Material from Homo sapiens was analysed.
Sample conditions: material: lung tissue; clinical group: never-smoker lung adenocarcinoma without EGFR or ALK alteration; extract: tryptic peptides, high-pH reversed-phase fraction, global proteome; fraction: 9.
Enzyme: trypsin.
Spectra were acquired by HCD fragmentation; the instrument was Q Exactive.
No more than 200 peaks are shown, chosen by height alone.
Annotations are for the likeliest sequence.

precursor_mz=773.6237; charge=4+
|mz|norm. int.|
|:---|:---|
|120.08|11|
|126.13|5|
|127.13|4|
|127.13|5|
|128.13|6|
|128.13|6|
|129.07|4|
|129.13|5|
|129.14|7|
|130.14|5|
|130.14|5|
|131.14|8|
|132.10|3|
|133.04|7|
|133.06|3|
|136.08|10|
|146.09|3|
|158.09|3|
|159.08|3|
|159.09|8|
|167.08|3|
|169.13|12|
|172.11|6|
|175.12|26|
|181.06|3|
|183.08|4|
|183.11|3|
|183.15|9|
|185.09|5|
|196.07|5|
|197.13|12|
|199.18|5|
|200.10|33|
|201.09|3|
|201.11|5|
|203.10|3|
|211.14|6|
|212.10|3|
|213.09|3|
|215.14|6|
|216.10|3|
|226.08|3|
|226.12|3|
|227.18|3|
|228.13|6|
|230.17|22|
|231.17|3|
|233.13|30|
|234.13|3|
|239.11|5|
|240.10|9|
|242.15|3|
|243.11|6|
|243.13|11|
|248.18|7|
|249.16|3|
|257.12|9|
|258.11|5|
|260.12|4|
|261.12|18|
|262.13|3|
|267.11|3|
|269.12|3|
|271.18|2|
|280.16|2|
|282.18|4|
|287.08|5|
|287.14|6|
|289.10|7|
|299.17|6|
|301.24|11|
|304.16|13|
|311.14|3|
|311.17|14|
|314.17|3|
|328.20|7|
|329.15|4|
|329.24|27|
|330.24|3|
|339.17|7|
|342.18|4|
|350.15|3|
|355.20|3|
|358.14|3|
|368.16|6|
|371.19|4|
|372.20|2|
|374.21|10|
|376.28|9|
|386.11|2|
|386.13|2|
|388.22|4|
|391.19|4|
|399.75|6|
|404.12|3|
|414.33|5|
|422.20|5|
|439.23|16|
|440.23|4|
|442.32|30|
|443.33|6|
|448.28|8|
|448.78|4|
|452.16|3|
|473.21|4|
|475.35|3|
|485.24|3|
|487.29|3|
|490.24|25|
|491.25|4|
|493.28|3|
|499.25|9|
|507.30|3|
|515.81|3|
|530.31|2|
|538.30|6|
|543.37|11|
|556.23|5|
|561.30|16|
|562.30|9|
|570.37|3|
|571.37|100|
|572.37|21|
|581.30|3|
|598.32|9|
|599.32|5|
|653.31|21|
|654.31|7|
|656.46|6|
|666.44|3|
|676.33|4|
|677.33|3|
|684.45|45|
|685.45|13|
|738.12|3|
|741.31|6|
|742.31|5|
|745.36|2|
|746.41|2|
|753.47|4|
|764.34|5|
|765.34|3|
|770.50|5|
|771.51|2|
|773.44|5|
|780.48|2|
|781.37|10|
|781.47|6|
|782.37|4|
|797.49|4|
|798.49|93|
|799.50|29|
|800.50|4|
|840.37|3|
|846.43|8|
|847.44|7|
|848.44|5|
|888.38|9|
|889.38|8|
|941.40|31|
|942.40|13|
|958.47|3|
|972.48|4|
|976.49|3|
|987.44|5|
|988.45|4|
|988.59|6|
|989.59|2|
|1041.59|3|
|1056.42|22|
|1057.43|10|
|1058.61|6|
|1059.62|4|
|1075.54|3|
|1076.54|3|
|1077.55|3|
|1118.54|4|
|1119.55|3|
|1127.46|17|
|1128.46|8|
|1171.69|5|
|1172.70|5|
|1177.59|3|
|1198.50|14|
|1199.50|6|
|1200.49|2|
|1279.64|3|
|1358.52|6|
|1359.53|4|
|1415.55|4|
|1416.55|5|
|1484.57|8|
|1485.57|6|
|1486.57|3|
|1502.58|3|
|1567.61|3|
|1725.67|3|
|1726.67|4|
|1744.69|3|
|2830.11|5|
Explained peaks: 175.12 = y1; 304.16 = y2; 490.24 = y3; 653.31 = y4; 781.37 = y5; 941.40 = y6; 1056.42 = y7; 1127.46 = y8; 1198.50 = y9; 1358.52 = y10; 1415.55 = y11; 1502.58 = y12; 329.24 = b1; 442.32 = b2; 571.37 = b3; 684.45 = b4; 798.49 = b5; 1058.61 = b7; 1171.69 = b8; 158.09 = y1-NH3; 287.14 = y2-NH3; 473.21 = y3-NH3; 764.34 = y5-NH3; 1484.57 = y12-H2O; 666.44 = b4-H2O; 780.48 = b5-H2O; 781.47 = b5-NH3; 1041.59 = b7-NH3; 301.24 = a1; 414.33 = a2; 543.37 = a3; 656.46 = a4; 770.50 = a5; 159.08 = internal GT; 199.18 = internal LL-CO; 212.10 = internal NP; 215.14 = internal IE-CO; 227.18 = internal LL; 228.13 = internal IN; 233.13 = internal PY-CO; 243.13 = internal IE; 258.11 = internal AAD; 261.12 = internal PY; 289.10 = internal C(+57.02)Q; 350.15 = internal YW; 374.21 = internal PYL; 404.12 = internal DC(+57.02)Q; 452.16 = internal C(+57.02)QY; 487.29 = internal PYLL; 133.04 = Imm-C(cam); 136.08 = Imm-Y; 159.09 = Imm-W; 230.17 = tag ion; 126.13 = tag reporter; 127.13 = tag reporter; 127.13 = tag reporter; 128.13 = tag reporter; 128.13 = tag reporter; 129.13 = tag reporter; 129.14 = tag reporter; 130.14 = tag reporter; 130.14 = tag reporter; 131.14 = tag reporter; 231.17 = tag ion iso1; 234.13 = internal PY-CO iso1; 262.13 = internal PY iso1; 330.24 = b1 iso1; 443.33 = b2 iso1; 491.25 = y3 iso1; 572.37 = b3 iso1; 654.31 = y4 iso1; 685.45 = b4 iso1; 765.34 = y5-NH3 iso1; 771.51 = a5 iso1; 782.37 = y5 iso1; 799.50 = b5 iso1; 800.50 = b5 iso2; 942.40 = y6 iso1; 1057.43 = y7 iso1; 1059.62 = b7 iso1; 1128.46 = y8 iso1; 1199.50 = y9 iso1; 1359.53 = y10 iso1; 1416.55 = y11 iso1; 1485.57 = y12-H2O iso1; 1486.57 = y12-H2O iso2
Assignment: (+229.16)-VIEINPYLLGTM(+15.99)SGC(+57.02)AADC(+57.02)QYWER
Confidence: good, 90%
Lower-ranked matches: none found
Elemental formula: C132[13C]4H208N33[15N]O42S3
Calculated monoisotopic mass: 3090.4452 Da
Error: +6.6 ppm
Explained intensity: 62%
Backbone bonds with an ion: 19 of 23
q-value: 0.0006
Source protein: Proteasome subunit beta type-8 (PSMB8, P28062)
Residues whose order the peaks leave open: P6-Y7, L9-M12